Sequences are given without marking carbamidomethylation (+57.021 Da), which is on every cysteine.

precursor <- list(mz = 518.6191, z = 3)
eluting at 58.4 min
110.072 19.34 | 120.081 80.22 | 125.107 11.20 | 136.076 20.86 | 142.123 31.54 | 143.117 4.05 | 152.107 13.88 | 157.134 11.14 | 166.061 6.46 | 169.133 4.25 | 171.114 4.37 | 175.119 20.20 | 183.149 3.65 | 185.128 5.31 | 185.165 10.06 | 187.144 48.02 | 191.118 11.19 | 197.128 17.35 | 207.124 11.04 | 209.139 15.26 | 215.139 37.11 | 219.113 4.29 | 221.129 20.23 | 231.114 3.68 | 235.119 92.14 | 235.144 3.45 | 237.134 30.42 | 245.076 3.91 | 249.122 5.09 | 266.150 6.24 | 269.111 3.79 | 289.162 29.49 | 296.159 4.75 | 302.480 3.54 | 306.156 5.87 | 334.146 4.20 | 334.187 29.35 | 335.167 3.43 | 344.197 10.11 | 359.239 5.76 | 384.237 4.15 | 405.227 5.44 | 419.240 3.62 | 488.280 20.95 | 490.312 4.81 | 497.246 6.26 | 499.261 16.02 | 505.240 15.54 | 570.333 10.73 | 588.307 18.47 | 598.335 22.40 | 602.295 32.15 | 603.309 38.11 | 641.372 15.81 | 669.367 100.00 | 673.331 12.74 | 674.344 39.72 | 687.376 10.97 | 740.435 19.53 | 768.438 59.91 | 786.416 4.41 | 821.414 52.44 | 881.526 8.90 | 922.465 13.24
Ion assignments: 269.111 (y2), 505.240 (y4), 602.295 (y5), 673.331 (y6), 786.416 (y7), 384.237 (b3), 499.261 (b4), 598.335 (b5), 669.367 (b6), 768.438 (b7), 881.526 (b8), 570.333 (a5), 641.372 (a6), 306.156 (internal-APH), 334.187 (internal-PHV), 405.227 (internal-APHV), 419.240 (internal-LAPH), 110.072 (imm. H), 136.076 (imm. Y)
Peptide call: NLRDVAVLAPHVYS - 99%
Mods: none
Theoretical neutral mass: 1552.8362 Da
Precursor mass error: -0.5 ppm
Intensity explained: 33%
Bonds covered: 9 of 13
Neutral mass: 1552.835 Da

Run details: In terms of species, the sample is from Microbacterium sp. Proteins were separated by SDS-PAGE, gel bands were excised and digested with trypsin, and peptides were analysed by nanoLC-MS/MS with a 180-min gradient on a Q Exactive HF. Conditions of this sample: strain: HG3. The enzyme used for digestion was trypsin. Tandem mass spectra were obtained on Q Exactive HF.